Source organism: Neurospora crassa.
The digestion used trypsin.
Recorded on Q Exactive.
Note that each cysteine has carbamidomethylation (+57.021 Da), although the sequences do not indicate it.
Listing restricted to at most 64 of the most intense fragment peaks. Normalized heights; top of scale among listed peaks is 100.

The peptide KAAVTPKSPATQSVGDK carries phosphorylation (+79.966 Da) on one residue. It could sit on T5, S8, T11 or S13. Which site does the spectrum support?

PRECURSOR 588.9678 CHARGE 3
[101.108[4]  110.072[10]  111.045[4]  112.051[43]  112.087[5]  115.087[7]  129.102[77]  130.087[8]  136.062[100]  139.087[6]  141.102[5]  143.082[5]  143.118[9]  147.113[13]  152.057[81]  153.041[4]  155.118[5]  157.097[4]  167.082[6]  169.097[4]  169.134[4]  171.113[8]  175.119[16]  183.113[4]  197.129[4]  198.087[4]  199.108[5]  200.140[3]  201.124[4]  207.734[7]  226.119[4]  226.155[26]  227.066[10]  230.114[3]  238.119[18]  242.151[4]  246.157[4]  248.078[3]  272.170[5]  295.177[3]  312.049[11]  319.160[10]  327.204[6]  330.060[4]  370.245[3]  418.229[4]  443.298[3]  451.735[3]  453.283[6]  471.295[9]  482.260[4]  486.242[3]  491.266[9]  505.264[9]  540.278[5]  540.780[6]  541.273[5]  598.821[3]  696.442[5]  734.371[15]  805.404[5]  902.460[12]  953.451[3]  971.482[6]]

The modification is located at S8, i.e. KAAVTPKS[Phospho]PATQSVGDK. S8 fits b5+ at 471.295 and b7+ at 696.442; the alternative, T5, fails to. Judged by y7+ at 734.371, y8+ at 805.404 and y9+ at 902.460, the fit is to S8 and not to T11. Localization to S8 is in line with y5+ at 505.264, y7+ at 734.371 and y9+ at 902.460; localization to S13 is not.

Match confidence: confident, 99%
Annotation: 101.11 [a1+], 129.10 [y1-H2O+], 130.09 [y1-NH3+], 147.11 [y1+], 183.11 [b2-NH3+], 200.14 [b2+], 319.16 [y3+], 370.25 [b4+], 418.23 [y4+], 443.30 [a5+], 451.74 [y9++], 453.28 [b5-H2O+], 471.30 [b5+], 486.24 [y10-H3PO4++], 505.26 [y5+], 598.82 [y12-H3PO4++], 696.44 [b7+], 734.37 [y7+], 805.40 [y8+], 902.46 [y9+], 971.48 [y10-H3PO4+]